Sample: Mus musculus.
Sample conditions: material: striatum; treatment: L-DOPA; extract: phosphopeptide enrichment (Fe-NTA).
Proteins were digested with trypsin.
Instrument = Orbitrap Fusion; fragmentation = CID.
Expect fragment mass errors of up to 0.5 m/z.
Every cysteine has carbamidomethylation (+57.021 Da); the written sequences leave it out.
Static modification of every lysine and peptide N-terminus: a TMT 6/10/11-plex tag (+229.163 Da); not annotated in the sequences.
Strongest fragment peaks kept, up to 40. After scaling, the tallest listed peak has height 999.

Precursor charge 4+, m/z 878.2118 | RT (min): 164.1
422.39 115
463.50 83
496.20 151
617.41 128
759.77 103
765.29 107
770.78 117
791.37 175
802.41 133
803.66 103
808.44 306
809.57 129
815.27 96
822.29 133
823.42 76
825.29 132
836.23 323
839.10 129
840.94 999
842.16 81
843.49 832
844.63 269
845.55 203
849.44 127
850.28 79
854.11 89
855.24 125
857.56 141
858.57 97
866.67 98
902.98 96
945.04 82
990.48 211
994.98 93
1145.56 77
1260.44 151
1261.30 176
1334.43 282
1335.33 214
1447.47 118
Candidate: KAVGSMPTAGSAGS(ph)VPENLNLFPEPGSK (speculative); else KAVGSMPTAGS(ph)AGSVPENLNLFPEPGSK (speculative); else KAVGS(ph)MPTAGSAGSVPENLNLFPEPGSK (speculative); else KAVGSMPT(ph)AGSAGSVPENLNLFPEPGSK (speculative)
These differ only in where the modification sits.
Fragment annotation for the leading candidate: y2 at 463.50, y4 at 617.41, y6 at 843.49, y6^2+ at 422.39, y7 at 990.48, y13^2+ at 836.23, b22^2+ at 1334.43, b24^2+ at 1447.47, b14-98^2+ at 822.29, p-98^4+ at 854.11, y6 isotope at 844.63